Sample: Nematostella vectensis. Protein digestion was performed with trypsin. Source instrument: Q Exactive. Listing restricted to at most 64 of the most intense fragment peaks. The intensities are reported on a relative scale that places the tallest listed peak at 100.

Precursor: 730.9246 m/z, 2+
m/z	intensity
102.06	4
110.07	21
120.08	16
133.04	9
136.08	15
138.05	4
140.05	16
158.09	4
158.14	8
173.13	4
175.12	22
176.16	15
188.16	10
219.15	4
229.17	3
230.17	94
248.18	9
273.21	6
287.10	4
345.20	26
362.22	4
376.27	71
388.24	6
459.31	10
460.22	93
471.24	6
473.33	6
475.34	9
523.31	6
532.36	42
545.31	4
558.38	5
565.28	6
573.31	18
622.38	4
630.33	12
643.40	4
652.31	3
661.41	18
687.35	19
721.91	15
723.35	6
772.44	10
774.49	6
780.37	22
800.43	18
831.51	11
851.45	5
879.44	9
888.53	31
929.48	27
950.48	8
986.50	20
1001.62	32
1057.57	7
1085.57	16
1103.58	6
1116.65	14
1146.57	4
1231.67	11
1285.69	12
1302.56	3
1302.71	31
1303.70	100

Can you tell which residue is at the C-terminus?
Lysine (K)

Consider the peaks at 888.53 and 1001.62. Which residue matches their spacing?
The step is 113.09; leucine or isoleucine (L/I) has residue mass 113.08 and matches it.

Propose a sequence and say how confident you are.
(tmt)-DDIGGLEGVK(tmt) (secure, 99%)

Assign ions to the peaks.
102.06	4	immonium E
110.07	21	?
120.08	16	?
133.04	9	?
136.08	15	?
138.05	4	?
140.05	16	?
158.09	4	?
158.14	8	?
173.13	4	?
175.12	22	?
176.16	15	?
188.16	10	?
219.15	4	?
229.17	3	?
230.17	94	cleaved tag
248.18	9	?
273.21	6	?
287.10	4	?
345.20	26	b1
362.22	4	?
376.27	71	y1
388.24	6	?
459.31	10	?
460.22	93	b2
471.24	6	?
473.33	6	?
475.34	9	y2
523.31	6	?
532.36	42	y3
545.31	4	a3
558.38	5	?
565.28	6	?
573.31	18	b3
622.38	4	?
630.33	12	b4
643.40	4	y4-18
652.31	3	?
661.41	18	y4
687.35	19	b5
721.91	15	prec-18^2+
723.35	6	?
772.44	10	a6
774.49	6	y5
780.37	22	?
800.43	18	b6
831.51	11	y6
851.45	5	?
879.44	9	?
888.53	31	y7
929.48	27	b7
950.48	8	?
986.50	20	b8
1001.62	32	y8
1057.57	7	a9
1085.57	16	b9
1103.58	6	?
1116.65	14	y9
1146.57	4	?
1231.67	11	?
1285.69	12	?
1302.56	3	?
1302.71	31	?
1303.70	100	?

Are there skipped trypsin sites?
There are none.

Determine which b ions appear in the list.
b1, b2, b3, b4, b5, b6, b7, b8 and b9.